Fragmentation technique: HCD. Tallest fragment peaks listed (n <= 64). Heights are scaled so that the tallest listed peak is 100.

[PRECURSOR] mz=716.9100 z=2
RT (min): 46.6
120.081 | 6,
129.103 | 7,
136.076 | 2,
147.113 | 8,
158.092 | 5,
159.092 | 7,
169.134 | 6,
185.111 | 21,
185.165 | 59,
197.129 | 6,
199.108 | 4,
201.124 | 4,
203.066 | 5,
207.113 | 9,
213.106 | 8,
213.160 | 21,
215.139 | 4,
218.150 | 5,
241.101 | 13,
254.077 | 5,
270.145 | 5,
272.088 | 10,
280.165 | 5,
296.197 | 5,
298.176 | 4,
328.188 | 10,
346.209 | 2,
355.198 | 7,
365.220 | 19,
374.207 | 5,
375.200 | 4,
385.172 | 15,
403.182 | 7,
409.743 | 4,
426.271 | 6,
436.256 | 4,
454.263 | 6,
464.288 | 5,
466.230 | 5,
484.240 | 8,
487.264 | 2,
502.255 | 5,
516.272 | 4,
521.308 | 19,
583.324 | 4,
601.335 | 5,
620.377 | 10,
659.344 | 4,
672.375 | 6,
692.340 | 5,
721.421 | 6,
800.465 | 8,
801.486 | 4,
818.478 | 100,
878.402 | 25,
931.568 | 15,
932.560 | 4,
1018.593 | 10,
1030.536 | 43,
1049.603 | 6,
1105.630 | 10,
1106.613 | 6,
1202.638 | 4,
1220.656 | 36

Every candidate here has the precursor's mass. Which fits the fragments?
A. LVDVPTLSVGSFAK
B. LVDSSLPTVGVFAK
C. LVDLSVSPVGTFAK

LVDSSLPTVGVFAK, listed as B. b and y ions that find a matching peak: 7 for A, 16 for B and 7 for C.

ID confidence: 0.99
Ion assignments:
120.081: Imm-F
129.103: y1-H2O
147.113: y1
185.165: a2
199.108: internal PT
201.124: y2-NH3
203.066: internal DS
213.160: b2
218.150: y2
280.165: internal SLP-H2O
298.176: internal SLP
328.188: b3
355.198: internal PTVG
365.220: y3
375.200: internal GVFA
403.182: internal DSSL
409.743: y8++
454.263: internal PTVGV
464.288: y4
484.240: b5-H2O
502.255: b5
521.308: y5
601.335: internal PTVGVF
620.377: y6
721.421: y7
800.465: y8-H2O
818.478: y8
931.568: y9
1018.593: y10
1105.630: y11
1202.638: y12-H2O
1220.656: y12